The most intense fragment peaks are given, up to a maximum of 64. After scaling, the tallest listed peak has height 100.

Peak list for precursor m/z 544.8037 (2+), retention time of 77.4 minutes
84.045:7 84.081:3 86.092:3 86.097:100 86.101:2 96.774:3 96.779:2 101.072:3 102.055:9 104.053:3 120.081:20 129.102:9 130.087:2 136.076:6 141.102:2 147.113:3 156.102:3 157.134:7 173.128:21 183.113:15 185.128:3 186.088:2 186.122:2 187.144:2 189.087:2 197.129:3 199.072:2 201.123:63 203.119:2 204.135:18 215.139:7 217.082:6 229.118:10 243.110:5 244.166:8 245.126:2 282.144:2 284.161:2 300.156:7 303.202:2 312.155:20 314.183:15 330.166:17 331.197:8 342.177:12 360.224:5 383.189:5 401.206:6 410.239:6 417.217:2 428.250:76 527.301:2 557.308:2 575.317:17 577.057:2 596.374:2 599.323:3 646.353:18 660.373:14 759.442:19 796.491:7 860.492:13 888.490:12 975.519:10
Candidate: ISELAFPPSK (prob. 99%)
Modified residues: none; Elemental formula: C51H81N11O15; Monoisotopic mass: 1087.5914 Da; Share of listed intensity explained: 73%; Bond coverage: 8 of 9; From protein: Iron uptake system component EfeO (efeO, Q8XAS6); Organism: Escherichia coli; Observed mass: 1087.593 Da
Explained peaks:
86.097  Imm-L/I
428.250  y4
201.123  b2
173.128  a2
120.081  Imm-F
312.155  b3-H2O
759.442  y7
646.353  y6
330.166  b3
575.317  y5
183.113  b2-H2O
888.490  y8
975.519  y9
129.102  y1-H2O
102.055  Imm-E
331.197  y3
157.134  LA-CO internal
84.045  Imm-E-H2O
217.082  SE internal
401.206  SELA internal
410.239  y4-H2O
147.113  y1
84.081  Imm-K-NH3
185.128  LA internal
282.144  PPS internal
189.087  SE-CO internal
557.308  y5-H2O
199.072  SE-H2O internal
245.126  FP internal
130.087  y1-NH3

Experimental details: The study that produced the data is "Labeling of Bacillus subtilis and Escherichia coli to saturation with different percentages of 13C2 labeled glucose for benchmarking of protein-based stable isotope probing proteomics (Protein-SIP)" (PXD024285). The study's record names Escherichia coli and Bacillus subtilis subsp. subtilis 6051-HGW. Conditions of this sample: strain: K12; material: cells; medium: M9 minimal medium with glucose; treatment: glucose-2-13C labeling; dose: 0% 13C2 glucose (natural abundance). The digestion used trypsin. Note that the data were acquired on Q Exactive Plus with HCD fragmentation.